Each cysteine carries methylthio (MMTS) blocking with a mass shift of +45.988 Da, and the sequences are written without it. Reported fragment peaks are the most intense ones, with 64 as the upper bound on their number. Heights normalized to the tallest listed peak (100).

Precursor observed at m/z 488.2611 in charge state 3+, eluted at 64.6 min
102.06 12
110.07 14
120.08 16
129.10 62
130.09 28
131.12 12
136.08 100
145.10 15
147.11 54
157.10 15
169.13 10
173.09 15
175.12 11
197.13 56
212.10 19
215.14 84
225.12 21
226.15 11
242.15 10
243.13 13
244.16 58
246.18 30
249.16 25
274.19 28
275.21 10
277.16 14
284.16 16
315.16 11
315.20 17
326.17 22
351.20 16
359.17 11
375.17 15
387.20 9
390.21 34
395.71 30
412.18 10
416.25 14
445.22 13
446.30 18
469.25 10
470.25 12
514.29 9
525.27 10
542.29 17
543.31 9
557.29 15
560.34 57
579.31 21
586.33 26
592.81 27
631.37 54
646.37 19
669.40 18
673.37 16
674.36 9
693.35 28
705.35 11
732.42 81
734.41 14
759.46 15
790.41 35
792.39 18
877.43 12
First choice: KNFPVSPNYTAPK (confidence 99%)
PTMs: none
Elemental formula: C68H103N17O19
Backbone bonds with an ion: 9 of 12
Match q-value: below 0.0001
Observed mass: 1461.761 Da
Order not fixed by the main ion series: K1-F3, P4-V5
Marked peaks: y1+ 147.11; y2+ 244.16; y3+ 315.20; y4+ 416.25; y5+ 579.31; y6+ 693.35; y7+ 790.41; y7++ 395.71; y8+ 877.43; b3+ 390.21; b5+ 586.33; b6+ 673.37; y1-H2O+ 129.10; y1-NH3+ 130.09; y2-H2O+ 226.15; y7-NH3++ 387.20; internal PVS 284.16; internal NFP 359.17; internal PNY 375.17; Imm-F 120.08; Imm-Y 136.08
Apparently also in the isolation window: ELTANSIVK, charge 2, m/z 487.78; its peaks: b2+ 243.13; y2+ 246.18; y4+ 446.30; y5+ 560.34; y6+ 631.37; y7+ 732.42

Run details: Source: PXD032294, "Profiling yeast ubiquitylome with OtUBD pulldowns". The sample material stems from Saccharomyces cerevisiae. Sample details: material: whole cell lysate, affinity pulldown eluate; medium: YPD; time: mid-exponential phase. Proteolysis was carried out with trypsin. Instrument of acquisition: Q Exactive.